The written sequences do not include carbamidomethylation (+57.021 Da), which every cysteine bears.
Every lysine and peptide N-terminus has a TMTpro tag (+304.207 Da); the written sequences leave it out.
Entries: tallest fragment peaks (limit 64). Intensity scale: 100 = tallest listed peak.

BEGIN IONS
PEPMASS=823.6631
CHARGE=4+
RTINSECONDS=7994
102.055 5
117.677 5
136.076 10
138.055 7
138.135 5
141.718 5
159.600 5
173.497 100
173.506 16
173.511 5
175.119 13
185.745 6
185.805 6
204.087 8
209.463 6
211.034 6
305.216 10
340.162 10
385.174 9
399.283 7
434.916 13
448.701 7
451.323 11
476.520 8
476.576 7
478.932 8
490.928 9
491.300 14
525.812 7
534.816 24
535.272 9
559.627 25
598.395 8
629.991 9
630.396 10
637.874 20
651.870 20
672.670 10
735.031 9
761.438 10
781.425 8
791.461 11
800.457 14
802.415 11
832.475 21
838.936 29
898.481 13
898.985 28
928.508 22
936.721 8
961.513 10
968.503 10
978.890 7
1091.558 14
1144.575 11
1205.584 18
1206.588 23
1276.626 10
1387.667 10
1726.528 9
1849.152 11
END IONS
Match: EKDSPHMQDPNQADEEAMTQIIR 99%
Modified residues: only the fixed ones | Monoisotopic mass: 3290.6157 Da | Mass error: +2.3 ppm | Explained intensity: 40% | Cleavages seen: 13 of 22 | Source protein: Nuclear transcription factor Y subunit alpha (Nfya, P23708) | Residues: 322-344 | Measured neutral mass: 3290.623 Da | Order taken from the database: E1-D3, P5-H6, M7-Q8, P10-N11, D14-E15, T19-I22
Fragment matches: 102.055 = Imm-E; 175.119 = y1; 305.216 = intact tag; 340.162 = internal PNQ; 434.916 = b6^3; 491.300 = b3^2; 525.812 = b4-H2O^2; 534.816 = b4^2; 559.627 = b9^3; 629.991 = b11^3; 630.396 = y5; 651.870 = b6^2; 672.670 = b12^3; 761.438 = y6; 781.425 = b8^2; 832.475 = y7; 838.936 = b9^2; 961.513 = y8; 1205.584 = y10; 1206.588 = y10 13C; 1276.626 = y11; 1387.667 = y12-NH3

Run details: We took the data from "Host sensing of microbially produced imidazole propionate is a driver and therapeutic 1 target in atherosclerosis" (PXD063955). This sample is of Mus musculus origin. Digestion was done with trypsin. Fragmentation: HCD; instrument: Orbitrap Fusion.